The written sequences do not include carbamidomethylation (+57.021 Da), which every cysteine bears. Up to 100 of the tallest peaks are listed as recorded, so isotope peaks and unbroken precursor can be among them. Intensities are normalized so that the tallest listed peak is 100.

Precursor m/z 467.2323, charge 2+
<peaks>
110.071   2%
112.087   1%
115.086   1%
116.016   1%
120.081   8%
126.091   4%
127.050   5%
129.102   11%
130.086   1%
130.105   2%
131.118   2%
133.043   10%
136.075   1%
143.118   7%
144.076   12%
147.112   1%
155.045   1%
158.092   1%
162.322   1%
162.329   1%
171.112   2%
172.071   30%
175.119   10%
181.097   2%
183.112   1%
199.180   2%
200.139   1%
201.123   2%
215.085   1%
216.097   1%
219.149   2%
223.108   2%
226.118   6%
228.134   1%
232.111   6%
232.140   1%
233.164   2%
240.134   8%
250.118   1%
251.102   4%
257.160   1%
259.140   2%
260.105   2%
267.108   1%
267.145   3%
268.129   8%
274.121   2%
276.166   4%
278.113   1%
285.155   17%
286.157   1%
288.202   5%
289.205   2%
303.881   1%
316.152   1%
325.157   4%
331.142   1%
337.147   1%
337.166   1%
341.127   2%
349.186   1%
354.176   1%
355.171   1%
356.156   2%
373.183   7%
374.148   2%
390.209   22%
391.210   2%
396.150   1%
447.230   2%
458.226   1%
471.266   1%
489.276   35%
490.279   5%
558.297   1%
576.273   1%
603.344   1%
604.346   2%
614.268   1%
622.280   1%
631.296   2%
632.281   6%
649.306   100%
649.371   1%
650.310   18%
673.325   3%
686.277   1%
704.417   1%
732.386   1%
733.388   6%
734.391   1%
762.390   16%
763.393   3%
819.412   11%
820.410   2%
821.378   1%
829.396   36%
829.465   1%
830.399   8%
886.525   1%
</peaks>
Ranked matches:
1) NGLCVNTR - very high
Calculated monoisotopic mass: 932.4498 Da
Precursor mass error: +0.3 ppm
Matched intensity: 68%
Backbone bonds with an ion: 7 of 7
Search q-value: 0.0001
Ions assigned:
112.087  Imm-R-NH3
133.043  Imm-C(cam)
143.118  int. GL-CO
144.076  a(2)
155.045  b(2)-NH3
158.092  y(1)-NH3
171.112  int. GL
172.071  b(2)
175.119  y(1)
216.097  int. NT
232.111  int. CV-CO
257.160  a(3)
259.140  y(2)-NH3
260.105  int. CV
267.145  b(3)-H2O
268.129  b(3)-NH3
274.121  int. LC
276.166  y(2)
285.155  b(3)
286.157  b(3) M+1
316.152  y(5)-H2O^2
325.157  y(5)^2
331.142  int. GLC
373.183  y(3)-NH3
374.148  int. CVN
390.209  y(3)
391.210  y(3) M+1
458.226  prec-H2O^2
471.266  y(4)-H2O
489.276  y(4)
490.279  y(4) M+1
631.296  y(5)-H2O
632.281  y(5)-NH3
649.306  y(5)
650.310  y(5) M+1
762.390  y(6)
763.393  y(6) M+1
819.412  y(7)
820.410  y(7) M+1

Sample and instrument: Species of origin: Homo sapiens. Deep label-free proteomics of cardiac biopsies taken during mitral valve surgery from patients with mitral valve regurgitation and dilated left atrium but no atrial fibrillation, comparing right atrium, left atrium and left ventricle. These runs cover only right atrial biopsies from three individuals, each pre-fractionated into 12 high-pH fractions. Experimental condition: material: right atrium biopsy; clinical group: mitral valve regurgitation; fraction: 3. Proteins were proteolysed with trypsin. Precursors were fragmented using HCD; instrument: Q Exactive.